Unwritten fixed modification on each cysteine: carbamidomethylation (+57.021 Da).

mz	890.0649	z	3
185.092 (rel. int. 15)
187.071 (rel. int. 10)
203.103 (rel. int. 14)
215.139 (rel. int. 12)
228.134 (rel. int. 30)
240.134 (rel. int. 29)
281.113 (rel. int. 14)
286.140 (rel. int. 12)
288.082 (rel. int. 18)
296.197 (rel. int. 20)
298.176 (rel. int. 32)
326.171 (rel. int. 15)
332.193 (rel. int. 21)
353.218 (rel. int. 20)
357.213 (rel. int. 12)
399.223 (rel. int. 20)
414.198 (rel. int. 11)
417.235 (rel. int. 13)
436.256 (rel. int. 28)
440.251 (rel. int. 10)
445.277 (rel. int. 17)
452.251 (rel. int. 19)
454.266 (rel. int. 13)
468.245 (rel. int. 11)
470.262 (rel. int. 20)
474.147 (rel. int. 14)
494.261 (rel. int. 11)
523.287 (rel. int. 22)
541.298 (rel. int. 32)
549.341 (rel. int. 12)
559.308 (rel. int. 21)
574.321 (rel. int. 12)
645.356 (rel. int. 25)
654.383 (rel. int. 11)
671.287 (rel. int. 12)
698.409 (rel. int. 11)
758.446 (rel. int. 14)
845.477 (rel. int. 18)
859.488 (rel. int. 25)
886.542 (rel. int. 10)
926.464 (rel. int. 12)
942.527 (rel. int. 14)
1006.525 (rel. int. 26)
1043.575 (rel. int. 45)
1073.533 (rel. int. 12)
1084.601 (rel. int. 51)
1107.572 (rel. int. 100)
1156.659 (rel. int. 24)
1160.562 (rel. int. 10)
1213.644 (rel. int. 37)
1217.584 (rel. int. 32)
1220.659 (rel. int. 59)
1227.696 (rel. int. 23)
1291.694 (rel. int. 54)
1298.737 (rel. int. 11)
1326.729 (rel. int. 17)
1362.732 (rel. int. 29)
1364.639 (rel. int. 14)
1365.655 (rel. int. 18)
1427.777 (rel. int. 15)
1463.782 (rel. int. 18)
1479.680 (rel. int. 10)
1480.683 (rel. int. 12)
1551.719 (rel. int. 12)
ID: LSLVN[Deamidated]AVFPVETEDGAEEQGEDGDF, toss-up, 55%
Peak identities: 281.113 [y2] | 296.197 [b3-H2O] | 698.409 [b7] | 845.477 [b8] | 942.527 [b9]

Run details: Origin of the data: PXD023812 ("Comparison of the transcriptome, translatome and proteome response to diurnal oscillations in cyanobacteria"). Sample origin: Synechocystis sp. PCC 6803 substr. GT-I. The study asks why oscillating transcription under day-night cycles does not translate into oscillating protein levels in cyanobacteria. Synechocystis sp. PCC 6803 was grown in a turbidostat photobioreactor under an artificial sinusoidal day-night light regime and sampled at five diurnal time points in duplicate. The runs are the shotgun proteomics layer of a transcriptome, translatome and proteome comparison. The peptides come from proteins digested with trypsin. Instrument = Q Exactive HF; fragmentation = HCD.